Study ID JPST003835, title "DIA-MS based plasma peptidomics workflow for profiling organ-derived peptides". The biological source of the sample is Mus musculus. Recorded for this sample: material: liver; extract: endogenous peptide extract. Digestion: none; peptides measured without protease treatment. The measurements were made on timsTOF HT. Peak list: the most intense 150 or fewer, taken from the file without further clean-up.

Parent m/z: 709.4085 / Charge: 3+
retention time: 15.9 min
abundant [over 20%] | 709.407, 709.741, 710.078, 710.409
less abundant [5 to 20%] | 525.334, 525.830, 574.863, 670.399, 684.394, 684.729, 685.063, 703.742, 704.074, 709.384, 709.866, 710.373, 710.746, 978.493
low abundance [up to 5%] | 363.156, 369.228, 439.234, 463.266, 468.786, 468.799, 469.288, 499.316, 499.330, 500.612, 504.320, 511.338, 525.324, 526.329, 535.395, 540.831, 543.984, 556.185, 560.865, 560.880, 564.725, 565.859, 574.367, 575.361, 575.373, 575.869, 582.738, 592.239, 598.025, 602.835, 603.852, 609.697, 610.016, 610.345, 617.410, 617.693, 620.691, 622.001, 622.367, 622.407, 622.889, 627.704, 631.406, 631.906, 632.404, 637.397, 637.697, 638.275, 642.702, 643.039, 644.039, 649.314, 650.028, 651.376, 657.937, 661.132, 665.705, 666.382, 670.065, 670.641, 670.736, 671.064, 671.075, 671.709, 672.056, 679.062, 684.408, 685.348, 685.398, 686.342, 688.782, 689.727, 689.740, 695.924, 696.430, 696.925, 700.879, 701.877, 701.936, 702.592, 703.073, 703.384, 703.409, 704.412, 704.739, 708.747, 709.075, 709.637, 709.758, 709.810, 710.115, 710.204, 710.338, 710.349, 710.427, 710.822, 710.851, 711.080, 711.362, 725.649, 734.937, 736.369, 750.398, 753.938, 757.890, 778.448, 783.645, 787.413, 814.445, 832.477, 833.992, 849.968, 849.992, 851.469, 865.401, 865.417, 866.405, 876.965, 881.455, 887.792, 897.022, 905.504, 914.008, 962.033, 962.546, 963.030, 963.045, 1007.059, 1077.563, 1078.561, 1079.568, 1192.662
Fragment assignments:
ion	m/z
y4	463.27
y7	736.37
y8	865.40
y9	978.49
y10	1077.56
y14(2+)	750.40
y15(2+)	814.45
y16(2+)	849.97
y17(2+)	914.01
y18(3+)	642.70
y19(2+)	1007.06
y19(3+)	671.71
b5	499.33
b9(2+)	468.79
b10(2+)	525.32
b11(2+)	574.86
b12(2+)	631.41
b13(2+)	695.92
b16(2+)	832.48
b18(2+)	962.03
y17-NH3(2+)	905.50
b11-H2O(2+)	565.86
b12-H2O(2+)	622.41
b12-NH3(2+)	622.89
precursor-H2O(3+)	703.41
precursor-NH3(3+)	703.74
precursor(3+)	709.41
b9(2+) M+1	469.29
b11(2+) M+1	575.36
b12(2+) M+1	631.91
b12(2+) M+2	632.40
y18(3+) M+1	643.04
b13(2+) M+1	696.43
b13(2+) M+2	696.93
precursor-NH3(3+) M+1	704.07
precursor-NH3(3+) M+2	704.41
precursor(3+) M+1	709.74
y8 M+1	866.41
y10 M+1	1078.56
ID: LSVKAKTAHIVLEDGTKMKG
P(correct): 99%
Elemental formula: C93H164N26O28S; Calculated mass: 2125.1929 Da; Mass error: +5.1 ppm; Matched intensity: 46%; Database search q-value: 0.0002; Source protein: Carbamoyl-phosphate synthase [ammonia], mitochondrial (Cps1, Q8C196); Position in protein: 39-58; Organism: Mus musculus; Observed mass: 2125.204 Da; Residues the ladder does not order: T7-H9, D14-T16, K17-M18, K19-G20